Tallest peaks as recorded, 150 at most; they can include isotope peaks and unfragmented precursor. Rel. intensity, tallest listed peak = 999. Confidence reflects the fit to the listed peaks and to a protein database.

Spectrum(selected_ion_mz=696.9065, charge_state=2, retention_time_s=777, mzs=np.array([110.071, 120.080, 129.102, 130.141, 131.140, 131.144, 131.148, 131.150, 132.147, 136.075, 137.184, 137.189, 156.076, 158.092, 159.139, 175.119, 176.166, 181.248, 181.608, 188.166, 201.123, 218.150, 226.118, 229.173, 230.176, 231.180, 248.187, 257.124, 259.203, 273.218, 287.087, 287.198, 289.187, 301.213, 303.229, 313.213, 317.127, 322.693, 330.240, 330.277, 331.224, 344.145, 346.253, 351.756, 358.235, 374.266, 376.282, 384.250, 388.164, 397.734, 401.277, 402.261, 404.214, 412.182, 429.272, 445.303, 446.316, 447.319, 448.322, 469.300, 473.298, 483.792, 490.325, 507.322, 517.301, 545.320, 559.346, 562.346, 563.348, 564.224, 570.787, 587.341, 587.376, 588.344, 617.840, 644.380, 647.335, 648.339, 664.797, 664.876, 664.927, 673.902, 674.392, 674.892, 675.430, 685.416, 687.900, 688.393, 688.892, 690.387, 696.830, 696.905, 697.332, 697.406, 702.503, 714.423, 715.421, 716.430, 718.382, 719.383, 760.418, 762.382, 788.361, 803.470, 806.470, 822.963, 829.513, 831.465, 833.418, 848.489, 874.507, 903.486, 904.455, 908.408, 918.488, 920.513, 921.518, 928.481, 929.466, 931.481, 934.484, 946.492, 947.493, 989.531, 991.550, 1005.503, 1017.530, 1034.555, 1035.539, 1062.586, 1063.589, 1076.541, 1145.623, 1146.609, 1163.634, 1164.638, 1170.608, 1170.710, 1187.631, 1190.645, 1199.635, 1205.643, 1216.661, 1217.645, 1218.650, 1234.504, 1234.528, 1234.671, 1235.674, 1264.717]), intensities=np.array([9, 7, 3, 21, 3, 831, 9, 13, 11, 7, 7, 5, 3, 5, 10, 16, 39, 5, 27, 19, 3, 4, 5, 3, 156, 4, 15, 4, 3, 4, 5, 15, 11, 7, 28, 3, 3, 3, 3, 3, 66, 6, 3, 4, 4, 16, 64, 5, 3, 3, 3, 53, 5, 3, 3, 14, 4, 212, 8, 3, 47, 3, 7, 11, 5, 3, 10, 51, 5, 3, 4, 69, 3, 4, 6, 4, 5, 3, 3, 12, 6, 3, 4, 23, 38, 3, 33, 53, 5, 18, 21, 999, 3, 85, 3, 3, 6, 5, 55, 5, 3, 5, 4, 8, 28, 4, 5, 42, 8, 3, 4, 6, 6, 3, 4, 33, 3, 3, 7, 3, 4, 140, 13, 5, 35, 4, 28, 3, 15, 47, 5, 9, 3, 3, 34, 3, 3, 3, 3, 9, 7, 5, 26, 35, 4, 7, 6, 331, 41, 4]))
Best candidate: (tmt)-TAANMLDAK(tmt), probability 99%
Modifications: a TMT 6/10/11-plex tag on the N-terminus and a TMT 6/10/11-plex tag on K9
Matched intensity: 73%
Protein's organism: Escherichia coli
Neutral mass: 1391.798 Da
Order not fixed by the main ion series: none
Fragment annotation: 376.282 (y1), 447.319 (y2), 562.346 (y3), 675.430 (y4), 806.470 (y5), 920.513 (y6), 991.550 (y7), 1062.586 (y8), 331.224 (b1), 402.261 (b2), 473.298 (b3), 587.341 (b4), 718.382 (b5), 831.465 (b6), 946.492 (b7), 1017.530 (b8), 545.320 (y3-NH3), 903.486 (y6-NH3), 384.250 (b2-H2O), 928.481 (b7-H2O), 929.466 (b7-NH3), 303.229 (a1), 374.266 (a2), 445.303 (a3), 559.346 (a4), 690.387 (a5), 803.470 (a6), 989.531 (a8), 687.900 (parent-H2O++), 688.393 (parent-NH3++), 696.905 (parent++), 130.141 (reporter ion), 131.140 (reporter ion), 131.144 (reporter ion), 131.148 (reporter ion), 131.150 (reporter ion), 132.147 (reporter ion 13C), 448.322 (y2 13C), 563.348 (y3 13C), 588.344 (b4 13C), 688.892 (parent-NH3++ 13C), 697.406 (parent++ 13C), 719.383 (b5 13C), 921.518 (y6 13C), 947.493 (b7 13C), 1063.589 (y8 13C)

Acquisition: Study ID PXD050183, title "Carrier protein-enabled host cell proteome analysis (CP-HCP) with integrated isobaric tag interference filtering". Sample from Escherichia coli. The sample: strain: DH5-alpha; material: cell lysate digest; medium: LB broth. Proteolytic enzyme: trypsin. Instrument used: Orbitrap Fusion. Fragmentation used: HCD.